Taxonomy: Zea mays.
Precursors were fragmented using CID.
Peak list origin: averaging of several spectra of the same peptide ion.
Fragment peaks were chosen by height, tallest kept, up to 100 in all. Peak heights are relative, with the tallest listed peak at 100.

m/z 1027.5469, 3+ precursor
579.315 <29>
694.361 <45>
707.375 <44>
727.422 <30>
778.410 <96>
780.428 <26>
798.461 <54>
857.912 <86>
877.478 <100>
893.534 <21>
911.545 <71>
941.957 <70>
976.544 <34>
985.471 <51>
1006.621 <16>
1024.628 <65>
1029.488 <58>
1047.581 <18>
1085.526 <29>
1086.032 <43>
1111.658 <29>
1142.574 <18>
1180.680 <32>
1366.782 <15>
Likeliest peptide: TALLSLQALLSSPAPDDPQDAVVAQQYLR
P(correct): 0.99
Mods: none; Chemical formula: C136H222N36O45; Calculated monoisotopic mass: 3079.6190 Da; Intensity explained: 91%
Peaks accounted for: 579.315 y4; 694.361 y12^2; 707.375 y5; 727.422 b7; 778.410 y6; 798.461 b8; 857.912 y15^2; 877.478 y7; 893.534 b9-H2O; 911.545 b9; 941.957 y17^2; 976.544 y8; 985.471 y18^2; 1006.621 b10-H2O; 1024.628 b10; 1047.581 y9; 1085.526 y20^2; 1086.032 y20^2 iso1; 1111.658 b11; 1180.680 b12-H2O; 1366.782 b14